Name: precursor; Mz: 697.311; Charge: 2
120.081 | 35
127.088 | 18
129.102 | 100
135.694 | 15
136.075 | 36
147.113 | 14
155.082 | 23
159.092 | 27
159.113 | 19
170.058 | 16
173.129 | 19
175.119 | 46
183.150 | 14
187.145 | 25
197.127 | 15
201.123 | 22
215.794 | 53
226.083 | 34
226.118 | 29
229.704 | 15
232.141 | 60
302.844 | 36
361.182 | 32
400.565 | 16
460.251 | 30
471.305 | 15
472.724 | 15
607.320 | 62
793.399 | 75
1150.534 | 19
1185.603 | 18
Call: ENGDNAWFVEGR
How sure: 99%
Also possible: none
Elemental formula: C60H84N18O21
Calculated mass: 1392.6058 Da
Cleavages seen: 7 of 11
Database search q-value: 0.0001
Specificity: one end was not made by the enzyme
Peak assignments: 175.119 y1, 232.141 y2, 361.182 y3, 460.251 y4, 607.320 y5, 793.399 y6, 1150.534 y10, 226.083 b2-H2O, 120.081 imm(F), 159.092 imm(W)

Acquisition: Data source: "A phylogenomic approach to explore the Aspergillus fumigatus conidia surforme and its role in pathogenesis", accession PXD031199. Conditions of this sample: material: conidial surface peptides (trypsin shaving); medium: potato dextrose agar. Proteins were cut into peptides with trypsin. Instrument of acquisition: Q Exactive HF.